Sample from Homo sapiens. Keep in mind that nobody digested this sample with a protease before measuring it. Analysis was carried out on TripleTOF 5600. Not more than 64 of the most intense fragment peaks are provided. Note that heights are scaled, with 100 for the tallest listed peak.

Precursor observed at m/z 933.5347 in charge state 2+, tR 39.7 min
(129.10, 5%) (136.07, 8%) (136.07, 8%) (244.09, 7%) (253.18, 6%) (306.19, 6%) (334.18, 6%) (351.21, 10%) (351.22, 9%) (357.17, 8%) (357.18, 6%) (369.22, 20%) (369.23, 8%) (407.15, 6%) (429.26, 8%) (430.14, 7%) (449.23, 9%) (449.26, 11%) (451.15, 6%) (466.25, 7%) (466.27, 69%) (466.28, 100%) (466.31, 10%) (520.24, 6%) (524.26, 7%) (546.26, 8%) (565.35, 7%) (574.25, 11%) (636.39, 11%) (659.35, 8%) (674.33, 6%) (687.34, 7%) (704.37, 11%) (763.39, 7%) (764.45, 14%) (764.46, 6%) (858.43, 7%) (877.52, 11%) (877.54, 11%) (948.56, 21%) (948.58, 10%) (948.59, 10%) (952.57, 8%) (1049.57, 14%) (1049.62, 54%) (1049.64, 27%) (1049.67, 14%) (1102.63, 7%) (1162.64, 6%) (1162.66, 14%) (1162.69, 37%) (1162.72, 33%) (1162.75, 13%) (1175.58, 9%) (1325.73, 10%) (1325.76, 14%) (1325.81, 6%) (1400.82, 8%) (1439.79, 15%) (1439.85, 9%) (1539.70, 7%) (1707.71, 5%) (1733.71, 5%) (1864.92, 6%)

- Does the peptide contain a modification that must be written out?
  Nope.

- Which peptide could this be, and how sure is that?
  LALENYITALQAVPPRP
Match confidence: 0.99
Competing matches: none in contention

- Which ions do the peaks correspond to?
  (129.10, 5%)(?) (136.07, 8%)(?) (136.07, 8%)(imm(Y)) (244.09, 7%)(internal EN) (253.18, 6%)(?) (306.19, 6%)(?) (334.18, 6%)(?) (351.21, 10%)(?) (351.22, 9%)(y3-H2O) (357.17, 8%)(?) (357.18, 6%)(internal LEN) (369.22, 20%)(y3) (369.23, 8%)(?) (407.15, 6%)(internal ENY) (429.26, 8%)(?) (430.14, 7%)(?) (449.23, 9%)(?) (449.26, 11%)(y4-NH3) (451.15, 6%)(?) (466.25, 7%)(?) (466.27, 69%)(y9-NH3^2+) (466.28, 100%)(y4) (466.31, 10%)(?) (520.24, 6%)(internal LENY) (524.26, 7%)(b5-NH3) (546.26, 8%)(?) (565.35, 7%)(y5) (574.25, 11%)(?) (636.39, 11%)(y6) (659.35, 8%)(?) (674.33, 6%)(?) (687.34, 7%)(b6-NH3) (704.37, 11%)(b6) (763.39, 7%)(?) (764.45, 14%)(y7) (764.46, 6%)(?) (858.43, 7%)(?) (877.52, 11%)(y8) (877.54, 11%)(?) (948.56, 21%)(y9) (948.58, 10%)(?) (948.59, 10%)(?) (952.57, 8%)(?) (1049.57, 14%)(?) (1049.62, 54%)(y10) (1049.64, 27%)(?) (1049.67, 14%)(?) (1102.63, 7%)(b10) (1162.64, 6%)(?) (1162.66, 14%)(?) (1162.69, 37%)(y11) (1162.72, 33%)(?) (1162.75, 13%)(?) (1175.58, 9%)(?) (1325.73, 10%)(?) (1325.76, 14%)(y12) (1325.81, 6%)(?) (1400.82, 8%)(b13) (1439.79, 15%)(y13) (1439.85, 9%)(?) (1539.70, 7%)(?) (1707.71, 5%)(?) (1733.71, 5%)(?) (1864.92, 6%)(?)

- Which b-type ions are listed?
  b6, b10 and b13.